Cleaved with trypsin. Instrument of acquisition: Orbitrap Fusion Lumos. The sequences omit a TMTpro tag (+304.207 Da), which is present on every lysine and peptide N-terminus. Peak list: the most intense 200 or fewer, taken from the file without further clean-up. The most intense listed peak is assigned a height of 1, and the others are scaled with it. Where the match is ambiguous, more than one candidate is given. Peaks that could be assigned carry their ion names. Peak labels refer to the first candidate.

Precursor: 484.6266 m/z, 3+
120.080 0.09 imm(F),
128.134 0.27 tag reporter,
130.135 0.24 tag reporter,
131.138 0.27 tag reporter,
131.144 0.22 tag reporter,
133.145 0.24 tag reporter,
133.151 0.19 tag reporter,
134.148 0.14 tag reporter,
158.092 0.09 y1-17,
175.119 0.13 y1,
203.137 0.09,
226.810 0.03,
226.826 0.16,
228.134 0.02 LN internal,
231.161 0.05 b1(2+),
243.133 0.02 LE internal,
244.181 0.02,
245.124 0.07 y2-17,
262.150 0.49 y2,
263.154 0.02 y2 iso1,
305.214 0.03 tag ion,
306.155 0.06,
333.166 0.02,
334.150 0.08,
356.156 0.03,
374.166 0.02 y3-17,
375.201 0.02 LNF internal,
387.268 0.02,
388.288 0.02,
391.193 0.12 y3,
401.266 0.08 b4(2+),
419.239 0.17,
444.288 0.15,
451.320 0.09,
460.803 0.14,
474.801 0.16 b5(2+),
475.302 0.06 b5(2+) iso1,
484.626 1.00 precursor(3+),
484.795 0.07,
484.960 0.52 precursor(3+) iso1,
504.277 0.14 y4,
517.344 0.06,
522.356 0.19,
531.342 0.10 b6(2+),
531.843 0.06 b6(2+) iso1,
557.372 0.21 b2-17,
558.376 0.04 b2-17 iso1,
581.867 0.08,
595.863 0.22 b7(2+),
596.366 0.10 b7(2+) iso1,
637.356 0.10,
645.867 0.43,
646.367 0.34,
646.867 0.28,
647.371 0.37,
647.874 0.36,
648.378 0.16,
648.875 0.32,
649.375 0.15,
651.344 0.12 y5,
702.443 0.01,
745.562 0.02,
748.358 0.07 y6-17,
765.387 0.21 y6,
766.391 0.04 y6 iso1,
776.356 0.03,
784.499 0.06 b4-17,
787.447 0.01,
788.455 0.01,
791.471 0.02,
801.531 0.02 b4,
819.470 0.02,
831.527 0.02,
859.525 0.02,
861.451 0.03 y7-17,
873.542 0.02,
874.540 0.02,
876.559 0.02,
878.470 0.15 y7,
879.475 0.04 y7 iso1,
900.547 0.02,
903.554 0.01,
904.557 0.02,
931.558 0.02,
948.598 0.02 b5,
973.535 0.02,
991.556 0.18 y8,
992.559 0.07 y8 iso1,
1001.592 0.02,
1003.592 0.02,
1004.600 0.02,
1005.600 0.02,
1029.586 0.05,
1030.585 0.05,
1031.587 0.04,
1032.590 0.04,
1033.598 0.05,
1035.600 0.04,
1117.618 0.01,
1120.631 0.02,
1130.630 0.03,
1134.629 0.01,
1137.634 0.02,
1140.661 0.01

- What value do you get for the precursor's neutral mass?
  It comes to 1450.858 Da, via (m/z − 1.00728) × 3.

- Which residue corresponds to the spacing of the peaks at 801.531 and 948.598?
  The two peaks differ by 147.067; this matches phenylalanine (F), residue mass 147.068.

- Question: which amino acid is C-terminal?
  That is arginine (R).

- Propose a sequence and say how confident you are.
  RLLNFLESR, 99%

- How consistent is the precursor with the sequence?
  theoretical_mz=484.6266; error=-0.1 ppm.

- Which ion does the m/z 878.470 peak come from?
  The peak at m/z 878.470 is y7: the last 7 residues (LNFLESR), charge 1+.

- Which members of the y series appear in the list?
  y1, y2, y3, y4, y5, y6, y7 and y8.

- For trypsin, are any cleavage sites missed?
  Count: 1. Location: after R1.